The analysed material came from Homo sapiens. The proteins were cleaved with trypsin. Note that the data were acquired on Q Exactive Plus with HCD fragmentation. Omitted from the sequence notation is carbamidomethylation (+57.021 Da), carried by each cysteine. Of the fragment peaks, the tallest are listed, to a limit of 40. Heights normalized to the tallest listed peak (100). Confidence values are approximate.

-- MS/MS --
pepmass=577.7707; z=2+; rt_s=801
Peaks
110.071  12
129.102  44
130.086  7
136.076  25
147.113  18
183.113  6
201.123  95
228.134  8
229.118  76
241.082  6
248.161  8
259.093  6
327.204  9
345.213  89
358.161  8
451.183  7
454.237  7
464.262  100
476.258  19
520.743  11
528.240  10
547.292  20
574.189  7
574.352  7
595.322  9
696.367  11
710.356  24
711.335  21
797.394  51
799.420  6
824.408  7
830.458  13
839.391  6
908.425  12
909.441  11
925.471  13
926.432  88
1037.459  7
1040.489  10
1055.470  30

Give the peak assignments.
| m/z | ion |
|---|---|
| 201.123 | a2 |
| 345.213 | y3 |
| 926.432 | y8 |
| 229.118 | b2 |
| 797.394 | y7 |
| 129.102 | y1-H2O |
| 1055.470 | y9 |
| 136.076 | Imm-Y |
| 710.356 | y6 |
| 547.292 | y5 |
| 476.258 | y4 |
| 147.113 | y1 |
| 908.425 | y8-H2O |
| 528.240 | y9^2+ |
| 327.204 | y3-H2O |
| 248.161 | y2 |
| 358.161 | b3 |
| 130.086 | y1-NH3 |
| 1037.459 | y9-H2O |
| 451.183 | internal ESYA |
| 259.093 | internal EE |
| 241.082 | internal EE-H2O |

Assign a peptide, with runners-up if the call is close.
VEESYAMPTK
Match probability: 99%
Could also be: none

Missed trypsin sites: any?
No missed sites.

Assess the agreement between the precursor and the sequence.
From the calculated m/z, 577.7735, an error of -4.9 ppm follows.

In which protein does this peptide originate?
Large ribosomal subunit protein mL48 (MRPL48, Q96GC5), residues 121 to 130.